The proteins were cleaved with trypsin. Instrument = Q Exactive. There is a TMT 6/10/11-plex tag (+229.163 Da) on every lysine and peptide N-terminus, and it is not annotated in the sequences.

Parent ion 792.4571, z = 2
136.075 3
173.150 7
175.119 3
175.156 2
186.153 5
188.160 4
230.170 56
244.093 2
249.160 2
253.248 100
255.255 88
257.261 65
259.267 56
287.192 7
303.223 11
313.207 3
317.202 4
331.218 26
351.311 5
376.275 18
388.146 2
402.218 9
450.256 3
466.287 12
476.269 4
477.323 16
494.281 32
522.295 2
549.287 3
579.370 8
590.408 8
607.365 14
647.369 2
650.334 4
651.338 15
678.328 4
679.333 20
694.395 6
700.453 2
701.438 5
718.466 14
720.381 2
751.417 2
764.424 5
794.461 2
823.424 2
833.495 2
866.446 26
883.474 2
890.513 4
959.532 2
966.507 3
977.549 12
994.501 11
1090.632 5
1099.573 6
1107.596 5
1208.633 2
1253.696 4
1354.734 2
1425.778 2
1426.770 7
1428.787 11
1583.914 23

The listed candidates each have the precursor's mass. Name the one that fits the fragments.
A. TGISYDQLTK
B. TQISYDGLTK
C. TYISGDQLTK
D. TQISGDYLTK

C (TYISGDQLTK). The b and y ion matches total 12 for A, 8 for B, 18 for C and 8 for D.

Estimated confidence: 99%
Assigned peaks: 136.075 Imm-Y, 230.170 tag ion, 303.223 a(1), 331.218 b(1), 376.275 y(1), 388.146 int. SGDQ, 466.287 a(2), 476.269 b(2)-18, 477.323 y(2), 494.281 b(2), 579.370 a(3), 590.408 y(3), 607.365 b(3), 694.395 b(4), 700.453 y(4)-18, 701.438 y(4)-17, 718.466 y(4), 751.417 b(5), 833.495 y(5), 866.446 b(6), 890.513 y(6), 959.532 y(7)-18, 966.507 a(7), 977.549 y(7), 994.501 b(7), 1090.632 y(8), 1107.596 b(8), 1208.633 b(9), 1253.696 y(9), 1583.914 parent